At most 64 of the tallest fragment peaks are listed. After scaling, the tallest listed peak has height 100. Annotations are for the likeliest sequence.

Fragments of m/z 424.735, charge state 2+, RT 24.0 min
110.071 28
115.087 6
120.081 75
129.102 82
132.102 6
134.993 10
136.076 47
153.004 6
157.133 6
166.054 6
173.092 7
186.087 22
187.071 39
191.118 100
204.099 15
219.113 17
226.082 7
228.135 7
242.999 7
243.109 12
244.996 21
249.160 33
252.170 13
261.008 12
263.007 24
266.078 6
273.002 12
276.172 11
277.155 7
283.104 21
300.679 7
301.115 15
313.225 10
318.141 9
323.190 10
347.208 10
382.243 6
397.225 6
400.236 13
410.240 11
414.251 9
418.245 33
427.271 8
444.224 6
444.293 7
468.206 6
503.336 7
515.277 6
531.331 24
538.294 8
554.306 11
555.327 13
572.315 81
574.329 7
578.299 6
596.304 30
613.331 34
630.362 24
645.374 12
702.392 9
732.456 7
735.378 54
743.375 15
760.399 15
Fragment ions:
immonium F: 120.081
y2-H2O: 186.087
y2-NH3: 187.071
a2: 191.118
y2: 204.099
b2: 219.113
y3-NH3: 301.115
int(KAI): 313.225
y3: 318.141
b6^2+: 323.190
b3: 347.208
b4-H2O: 400.236
b4: 418.245
a5: 503.336
b5: 531.331
y6-NH3: 613.331
y6: 630.362
b6: 645.374
y7-NH3: 760.399
Plausible peptides:
#1 AFKAINQG [0.98]
Molecular formula: C38H61N11O11 | Monoisotopic mass: 847.4552 Da | Bond coverage: 5 of 7 | Protein: Proteasome subunit alpha type-6 (PSMA6, P60900) | Residues: 28-35 | Order taken from the database: A1-F2, Q7-G8

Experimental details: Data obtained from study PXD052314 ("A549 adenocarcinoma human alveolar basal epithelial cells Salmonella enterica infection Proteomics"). The study covers Escherichia coli and Homo sapiens. A549 cells infected with Salmonella enterica; MAPP proteasome-peptide isolation, proteasome pull-down and whole-cell extract; trypsin digestion for shotgun; label-free LC-MS/MS on Orbitrap Exploris 480. Experimental condition: strain: A549; material: cells. The peptides were measured without protease digestion. Instrument: Orbitrap Exploris 480 (fragmentation by HCD).